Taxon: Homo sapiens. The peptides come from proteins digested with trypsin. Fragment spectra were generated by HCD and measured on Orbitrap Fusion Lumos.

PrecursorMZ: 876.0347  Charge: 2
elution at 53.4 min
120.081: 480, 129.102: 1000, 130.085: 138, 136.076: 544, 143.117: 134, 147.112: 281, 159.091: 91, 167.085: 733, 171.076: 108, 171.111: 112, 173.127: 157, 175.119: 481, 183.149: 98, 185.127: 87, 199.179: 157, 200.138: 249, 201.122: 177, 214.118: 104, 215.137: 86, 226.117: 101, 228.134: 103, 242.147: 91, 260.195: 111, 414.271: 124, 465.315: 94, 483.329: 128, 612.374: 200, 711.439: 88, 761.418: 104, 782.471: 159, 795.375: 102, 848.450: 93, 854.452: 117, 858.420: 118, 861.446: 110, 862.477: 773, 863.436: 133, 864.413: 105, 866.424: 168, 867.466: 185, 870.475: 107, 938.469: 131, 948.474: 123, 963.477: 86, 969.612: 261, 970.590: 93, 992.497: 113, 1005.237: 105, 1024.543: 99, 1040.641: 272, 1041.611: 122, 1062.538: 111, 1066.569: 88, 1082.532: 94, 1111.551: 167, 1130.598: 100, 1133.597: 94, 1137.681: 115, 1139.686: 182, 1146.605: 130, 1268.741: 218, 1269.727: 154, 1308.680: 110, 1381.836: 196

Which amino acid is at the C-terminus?
Lysine [K].

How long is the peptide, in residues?
It contains 17 residues.

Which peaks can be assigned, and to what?
y1	147.112
y2	260.195
y9	969.612
y10	1040.641
y11	1139.686
y12	1268.741
y13	1381.836
b2	171.111
b3	242.147
b5	483.329
b6	612.374
b7	711.439
b8	782.471
y1-H2O	129.102
y1-NH3	130.085
b5-H2O	465.315
a2	143.117

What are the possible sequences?
VAAKLEVAPISDIIAIK
Confidence: 0.99

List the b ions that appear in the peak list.
b2, b3, b5, b6, b7 and b8.